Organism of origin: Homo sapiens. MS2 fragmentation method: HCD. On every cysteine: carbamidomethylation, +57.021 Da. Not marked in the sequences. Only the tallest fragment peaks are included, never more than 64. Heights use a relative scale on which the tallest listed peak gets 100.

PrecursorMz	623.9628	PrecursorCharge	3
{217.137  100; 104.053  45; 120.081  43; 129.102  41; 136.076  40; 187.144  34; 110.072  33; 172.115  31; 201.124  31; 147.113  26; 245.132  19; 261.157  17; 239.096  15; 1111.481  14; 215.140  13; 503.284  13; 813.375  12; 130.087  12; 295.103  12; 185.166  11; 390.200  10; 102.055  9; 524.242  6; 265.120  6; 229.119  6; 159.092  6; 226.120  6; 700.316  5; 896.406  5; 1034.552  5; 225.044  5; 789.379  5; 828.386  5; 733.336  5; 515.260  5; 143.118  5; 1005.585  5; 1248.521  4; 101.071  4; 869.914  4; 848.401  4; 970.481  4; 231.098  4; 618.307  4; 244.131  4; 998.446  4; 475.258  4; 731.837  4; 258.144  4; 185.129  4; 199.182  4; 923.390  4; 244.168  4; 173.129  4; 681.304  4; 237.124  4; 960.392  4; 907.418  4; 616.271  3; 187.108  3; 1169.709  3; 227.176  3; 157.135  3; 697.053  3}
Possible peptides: {"MLYTIHNTYDDIENK": 0.99}
Elemental formula: C82H124N20O28S
Protein match: rRNA N(6)-adenosine-methyltransferase METTL5 (METTL5, Q9NRN9)
Position in protein: 39-53
Peak assignments: 147.11 y1; 261.16 y2; 390.20 y3; 503.28 y4; 618.31 y5; 733.34 y6; 896.41 y7; 1111.48 y9; 731.84 y12(2+); 813.38 y13(2+); 869.91 y14(2+); 245.13 b2; 129.10 y1-H2O; 130.09 y1-NH3; 244.13 y2-NH3; 616.27 y10-NH3(2+); 217.14 a2; 187.14 TI-CO internal; 201.12 DI-CO internal; 215.14 TI internal; 229.12 DI internal; 237.12 YT-CO internal; 265.12 YT internal; 515.26 YTIH internal; 102.06 Imm-E; 104.05 Imm-M; 110.07 Imm-H; 136.08 Imm-Y